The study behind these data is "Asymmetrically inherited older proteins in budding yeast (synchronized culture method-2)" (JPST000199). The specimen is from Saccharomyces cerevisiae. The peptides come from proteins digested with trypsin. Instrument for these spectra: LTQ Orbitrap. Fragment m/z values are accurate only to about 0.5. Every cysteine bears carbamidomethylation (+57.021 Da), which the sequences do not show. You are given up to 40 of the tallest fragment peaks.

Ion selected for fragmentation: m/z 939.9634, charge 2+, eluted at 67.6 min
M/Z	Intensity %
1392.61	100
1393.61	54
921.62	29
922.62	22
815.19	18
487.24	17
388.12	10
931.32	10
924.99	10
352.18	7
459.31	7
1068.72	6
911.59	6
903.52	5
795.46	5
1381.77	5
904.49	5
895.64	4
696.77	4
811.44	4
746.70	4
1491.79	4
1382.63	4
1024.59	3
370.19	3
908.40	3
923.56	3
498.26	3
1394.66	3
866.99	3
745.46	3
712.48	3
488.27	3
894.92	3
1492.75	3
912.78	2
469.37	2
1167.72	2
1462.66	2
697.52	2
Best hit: YSHVPQVCYGSALQAAK
Match probability: 0.99
Theoretical neutral mass: 1877.9094 Da; Mass error: +1.5 ppm; Explained intensity: 64%; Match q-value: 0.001; Measured neutral mass: 1877.912 Da; Stretches of unproven order: Y1-S2, P5-Q6, G10-L13, Q14-K17
Assigned peaks:
b3-H2O: 370.19
b3: 388.12
a4: 459.31
b4-H2O: 469.37
b4: 487.24
b4 isotope: 488.27
b6: 712.48
y8: 745.46
b7: 811.44
y15^2+: 815.19
y9: 908.40
precursor-H2O^2+: 931.32
y11: 1167.72
y13: 1392.61
y13 isotope: 1393.61
b13: 1462.66
y14: 1491.79
y14 isotope: 1492.75